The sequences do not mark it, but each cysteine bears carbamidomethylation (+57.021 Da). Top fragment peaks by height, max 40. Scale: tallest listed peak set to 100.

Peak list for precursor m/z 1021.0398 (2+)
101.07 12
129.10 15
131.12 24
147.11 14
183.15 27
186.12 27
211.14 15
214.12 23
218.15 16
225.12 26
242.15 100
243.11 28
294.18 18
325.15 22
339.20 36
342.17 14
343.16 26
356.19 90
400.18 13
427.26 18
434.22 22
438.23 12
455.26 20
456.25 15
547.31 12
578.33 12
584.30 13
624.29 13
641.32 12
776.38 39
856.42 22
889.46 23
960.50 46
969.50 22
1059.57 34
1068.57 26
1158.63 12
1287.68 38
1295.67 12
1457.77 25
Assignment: IQNVEGIEVVAINDLTDAK - 0.99
Molecular formula: C88H149N23O32; Bonds covered: 15 of 18; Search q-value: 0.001; Residues the ladder does not order: I1-Q2, N13-D14, T16-D17
Interpreted peaks:
y1: 147.11
y2: 218.15
y4: 434.22
y5: 547.31
y7: 776.38
y8: 889.46
y9: 960.50
y10: 1059.57
y11: 1158.63
y12: 1287.68
b2: 242.15
b3: 356.19
b4: 455.26
b5: 584.30
b6: 641.32
y1-H2O: 129.10
b2-NH3: 225.12
b4-NH3: 438.23
b6-NH3: 624.29
a4: 427.26
int(NV-CO): 186.12
int(NV): 214.12
int(QN): 243.11
int(NVE-H2O): 325.15
int(NVE): 343.16
int(NVEG): 400.18
int(INDL): 456.25
imm Q: 101.07

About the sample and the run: Peptides were generated by digestion with trypsin. Run on Q Exactive. Fragment peaks have been charge-reduced to 1+ wherever their charge could be determined.